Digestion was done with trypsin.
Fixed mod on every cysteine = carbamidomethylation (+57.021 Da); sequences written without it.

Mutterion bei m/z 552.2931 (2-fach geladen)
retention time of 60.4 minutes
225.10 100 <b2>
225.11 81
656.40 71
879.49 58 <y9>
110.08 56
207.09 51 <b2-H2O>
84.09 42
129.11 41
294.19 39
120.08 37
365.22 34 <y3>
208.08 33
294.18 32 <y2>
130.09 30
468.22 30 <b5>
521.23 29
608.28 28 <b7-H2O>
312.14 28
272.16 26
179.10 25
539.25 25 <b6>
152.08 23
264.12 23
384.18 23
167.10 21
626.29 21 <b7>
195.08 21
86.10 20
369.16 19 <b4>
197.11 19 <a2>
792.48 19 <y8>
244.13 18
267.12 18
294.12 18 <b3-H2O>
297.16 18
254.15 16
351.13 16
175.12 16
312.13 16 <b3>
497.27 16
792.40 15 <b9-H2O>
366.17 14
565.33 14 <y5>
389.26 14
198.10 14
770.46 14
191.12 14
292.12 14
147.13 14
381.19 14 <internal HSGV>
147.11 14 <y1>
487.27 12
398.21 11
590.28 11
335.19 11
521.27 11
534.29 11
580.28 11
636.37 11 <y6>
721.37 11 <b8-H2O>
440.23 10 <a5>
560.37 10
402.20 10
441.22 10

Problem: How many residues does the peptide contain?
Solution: Peptide length = 11 residues.

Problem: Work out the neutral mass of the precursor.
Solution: Computed: 1102.572 Da. Method: (m/z − 1.00728) × 2.

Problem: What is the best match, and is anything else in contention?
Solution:
1. SHSGVASIAFK [confident, 99%]

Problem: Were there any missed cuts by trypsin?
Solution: No, none.

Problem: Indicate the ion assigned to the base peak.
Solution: The signal at m/z 225.10 is annotated b2: the first 2 residues (SH), charge 1+.

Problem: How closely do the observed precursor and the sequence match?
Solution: The expected m/z is 552.2958, making the error -4.9 ppm.